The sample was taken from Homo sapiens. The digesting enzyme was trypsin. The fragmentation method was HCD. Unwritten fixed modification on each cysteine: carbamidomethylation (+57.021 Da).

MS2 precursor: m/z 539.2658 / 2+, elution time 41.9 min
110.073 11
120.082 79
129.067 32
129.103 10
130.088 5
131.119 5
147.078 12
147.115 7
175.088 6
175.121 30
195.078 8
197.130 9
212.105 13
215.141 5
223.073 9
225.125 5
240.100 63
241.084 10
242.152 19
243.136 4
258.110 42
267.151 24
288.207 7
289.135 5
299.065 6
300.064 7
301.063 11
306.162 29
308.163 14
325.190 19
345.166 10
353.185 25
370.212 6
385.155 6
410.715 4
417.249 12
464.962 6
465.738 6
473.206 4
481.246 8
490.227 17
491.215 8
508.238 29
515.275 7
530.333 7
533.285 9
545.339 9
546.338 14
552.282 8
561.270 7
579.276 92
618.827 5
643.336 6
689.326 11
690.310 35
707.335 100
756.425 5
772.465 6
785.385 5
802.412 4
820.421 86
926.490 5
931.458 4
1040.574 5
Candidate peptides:
1) EQIQAWM[Oxidation]R (more likely than not, 80%)
2) EQIQAW[Oxidation]MR (less likely, 15%)
Too few site-determining ions to place the modification firmly.
Taxon: Homo sapiens
Fragment matches (best match): {"y1": 175.121, "y3": 508.238, "y4": 579.276, "y5": 707.335, "y6": 820.421, "y6²⁺": 410.715, "b2": 258.110, "y3-H2O": 490.227, "y3-NH3": 491.215, "y4-CH4SO": 515.275, "y5-CH4SO": 643.336, "y5-NH3": 690.310, "y6-CH4SO": 756.425, "y7-NH3": 931.458, "b2-H2O": 240.100, "b2-NH3": 241.084, "b3-H2O": 353.185, "b4-H2O": 481.246, "b5-H2O": 552.282, "int QI": 242.152, "int QIQ": 370.212}